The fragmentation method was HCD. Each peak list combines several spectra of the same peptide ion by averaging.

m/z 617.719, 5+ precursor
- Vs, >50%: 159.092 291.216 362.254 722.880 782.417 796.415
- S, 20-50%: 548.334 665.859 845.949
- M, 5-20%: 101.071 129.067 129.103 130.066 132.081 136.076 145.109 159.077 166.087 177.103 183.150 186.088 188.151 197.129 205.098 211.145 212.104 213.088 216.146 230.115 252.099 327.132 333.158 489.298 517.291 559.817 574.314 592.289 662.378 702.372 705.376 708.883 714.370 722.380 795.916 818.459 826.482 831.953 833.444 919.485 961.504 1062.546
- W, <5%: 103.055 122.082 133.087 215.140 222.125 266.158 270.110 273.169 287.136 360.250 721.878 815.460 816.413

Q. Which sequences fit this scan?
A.
  [+144.1021]-AGPFGQLFRPDNFVFGQTGAGNNWAK[+144.1021] (confidence 99%)

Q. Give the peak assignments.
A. imm. Q = 101.07, GA internal = 129.07, whole tag = 145.11, TG internal = 159.08, imm. W = 159.09, FG-CO internal = 177.10, GQ internal = 186.09, a1 = 188.15, FG internal = 205.10, QT-H2O internal = 212.10, PD internal = 213.09, b1 = 216.15, QT internal = 230.12, y3-NH3++ = 266.16, b2 = 273.17, GQT internal = 287.14, y1 = 291.22, PDN internal = 327.13, FGQ internal = 333.16, y2 = 362.25, a4 = 489.30, b4 = 517.29, y3 = 548.33, b9++ = 559.82, b5 = 574.31, y4 = 662.38, b11++ = 665.86, b6 = 702.37, b12-NH3++ = 714.37, b12++ = 722.88, b13++ = 796.42, b7 = 815.46, y6-NH3 = 816.41, y6 = 833.44, b14++ = 845.95, b15++ = 919.49, y8 = 961.50, y9 = 1062.55